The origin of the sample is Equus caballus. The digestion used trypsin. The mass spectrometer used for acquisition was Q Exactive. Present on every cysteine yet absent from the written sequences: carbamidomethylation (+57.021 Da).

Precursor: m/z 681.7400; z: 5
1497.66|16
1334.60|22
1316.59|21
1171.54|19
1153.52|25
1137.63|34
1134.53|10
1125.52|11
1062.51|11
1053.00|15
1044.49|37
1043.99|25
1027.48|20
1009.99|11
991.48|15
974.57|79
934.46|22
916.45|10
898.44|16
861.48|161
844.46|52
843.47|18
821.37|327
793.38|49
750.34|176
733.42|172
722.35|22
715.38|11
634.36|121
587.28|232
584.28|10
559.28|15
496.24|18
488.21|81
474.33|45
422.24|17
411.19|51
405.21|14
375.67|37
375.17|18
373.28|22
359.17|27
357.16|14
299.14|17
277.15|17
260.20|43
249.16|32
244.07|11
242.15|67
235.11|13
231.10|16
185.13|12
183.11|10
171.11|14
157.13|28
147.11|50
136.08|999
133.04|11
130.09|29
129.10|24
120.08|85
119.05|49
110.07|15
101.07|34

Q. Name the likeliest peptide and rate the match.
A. {"RSDEVYALGAFDGLHTVEGSYYLQVCTLLK": "99%"}

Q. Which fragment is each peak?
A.
101.07 → imm Q
110.07 → imm H
120.08 → imm F
129.10 → y1-H2O
130.09 → y1-NH3
133.04 → imm C(cam)
136.08 → imm Y
147.11 → y1
157.13 → int(AL-CO)
171.11 → int(LG)
185.13 → int(AL)
235.11 → int(YA)
242.15 → int(LQ)
249.16 → int(YL-CO)
260.20 → y2
277.15 → int(YL)
357.16 → int(CTL-H2O)
359.17 → b3
373.28 → y3
375.17 → int(CTL)
375.67 → b6²⁺
405.21 → int(YLQ)
411.19 → b7²⁺
422.24 → y7-H2O²⁺
474.33 → y4
488.21 → b4
496.24 → b9²⁺
559.28 → a5
587.28 → b5
634.36 → y5
722.35 → a6
733.42 → y6
750.34 → b6
793.38 → a7
821.37 → b7
843.47 → y7-H2O
844.46 → y7-NH3
861.48 → y7
916.45 → b17²⁺
934.46 → b8
974.57 → y8
991.48 → b9
1043.99 → b20-H2O²⁺
1044.49 → b20-H2O²⁺ isotope
1053.00 → b20²⁺
1062.51 → b10
1125.52 → b21-H2O²⁺
1134.53 → b21²⁺
1137.63 → y9

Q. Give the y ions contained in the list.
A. y1, y2, y3, y4, y5, y6, y7, y8 and y9.

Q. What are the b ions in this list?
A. b3, b4, b5, b6, b7, b8, b9, b10, b17, b20 and b21.

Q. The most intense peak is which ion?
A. The identity of the m/z 136.08 peak is imm Y: the immonium ion of tyrosine.